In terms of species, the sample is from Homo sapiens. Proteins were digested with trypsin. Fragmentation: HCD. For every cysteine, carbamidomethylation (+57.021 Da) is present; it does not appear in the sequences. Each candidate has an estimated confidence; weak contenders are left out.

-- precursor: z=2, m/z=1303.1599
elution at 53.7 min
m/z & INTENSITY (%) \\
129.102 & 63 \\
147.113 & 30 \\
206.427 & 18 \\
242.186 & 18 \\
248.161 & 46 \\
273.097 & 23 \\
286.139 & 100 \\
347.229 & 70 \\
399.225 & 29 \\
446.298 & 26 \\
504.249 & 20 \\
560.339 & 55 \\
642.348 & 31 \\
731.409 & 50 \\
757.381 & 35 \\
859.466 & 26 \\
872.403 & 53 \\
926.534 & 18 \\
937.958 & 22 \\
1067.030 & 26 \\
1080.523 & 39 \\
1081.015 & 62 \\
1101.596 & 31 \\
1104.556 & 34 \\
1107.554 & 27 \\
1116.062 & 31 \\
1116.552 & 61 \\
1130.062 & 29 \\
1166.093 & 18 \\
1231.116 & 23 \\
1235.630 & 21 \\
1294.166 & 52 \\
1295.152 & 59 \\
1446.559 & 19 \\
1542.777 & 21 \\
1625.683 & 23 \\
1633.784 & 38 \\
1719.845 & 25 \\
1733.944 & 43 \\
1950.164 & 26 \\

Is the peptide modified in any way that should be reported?
None.

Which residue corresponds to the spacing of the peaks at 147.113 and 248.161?
The spacing comes out at 101.048. That corresponds to threonine (T), residue mass 101.048.

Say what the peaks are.
* 129.102 = a2
* 147.113 = y1
* 242.186 = LK internal
* 248.161 = y2
* 286.139 = b3
* 347.229 = y3
* 399.225 = b4
* 446.298 = y4
* 560.339 = y6
* 642.348 = b6
* 731.409 = y8
* 757.381 = b7
* 859.466 = y10
* 872.403 = b8
* 937.958 = b17++
* 1080.523 = b21++
* 1081.015 = b21++ 13C
* 1101.596 = y12
* 1130.062 = b22++
* 1294.166 = p-H2O++
* 1633.784 = b14
* 1733.944 = y17

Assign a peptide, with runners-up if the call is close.
VGELKDDDFERISELGAGNGGVVTK (99%)

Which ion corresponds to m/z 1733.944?
m/z 1733.944 is assigned as y17, that is, the last 17 residues (FERISELGAGNGGVVTK), charge 1+.

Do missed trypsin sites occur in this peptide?
Missed after K5 and R11; count 2.